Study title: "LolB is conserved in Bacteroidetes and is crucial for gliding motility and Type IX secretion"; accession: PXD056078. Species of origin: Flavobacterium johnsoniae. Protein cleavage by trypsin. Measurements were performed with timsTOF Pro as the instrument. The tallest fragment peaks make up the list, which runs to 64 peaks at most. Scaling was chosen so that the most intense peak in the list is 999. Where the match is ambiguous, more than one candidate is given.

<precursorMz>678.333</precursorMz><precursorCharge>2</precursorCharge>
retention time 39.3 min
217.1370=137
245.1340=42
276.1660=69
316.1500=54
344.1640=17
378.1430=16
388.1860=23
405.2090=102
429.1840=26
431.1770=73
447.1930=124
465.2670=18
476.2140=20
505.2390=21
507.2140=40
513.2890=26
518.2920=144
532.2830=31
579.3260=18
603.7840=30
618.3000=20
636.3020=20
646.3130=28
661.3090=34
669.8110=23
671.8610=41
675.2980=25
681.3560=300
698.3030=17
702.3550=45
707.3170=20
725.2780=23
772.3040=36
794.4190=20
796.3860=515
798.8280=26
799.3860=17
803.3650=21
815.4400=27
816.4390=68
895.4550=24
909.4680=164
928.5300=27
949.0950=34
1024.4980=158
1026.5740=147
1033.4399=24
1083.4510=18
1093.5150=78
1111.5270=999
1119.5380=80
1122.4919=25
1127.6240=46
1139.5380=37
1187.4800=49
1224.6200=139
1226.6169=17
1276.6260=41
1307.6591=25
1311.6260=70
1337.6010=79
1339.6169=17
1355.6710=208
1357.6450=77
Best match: MLSDLDYLETR (99%)
Bonds covered: 9 of 10 | Precursor neutral mass: 1354.651 Da | Order not fixed by the main ion series: T10-R11
Interpreted peaks: 217.1370 (a2), 245.1340 (b2), 276.1660 (y2), 316.1500 (int LSD), 388.1860 (y3-NH3), 405.2090 (y3), 429.1840 (b4-H2O), 431.1770 (int SDLD), 447.1930 (b4), 518.2920 (y4), 669.8110 (parent-NH3 2+), 675.2980 (b6), 681.3560 (y5), 796.3860 (y6), 909.4680 (y7), 1024.4980 (y8), 1093.5150 (y9-H2O), 1111.5270 (y9), 1224.6200 (y10)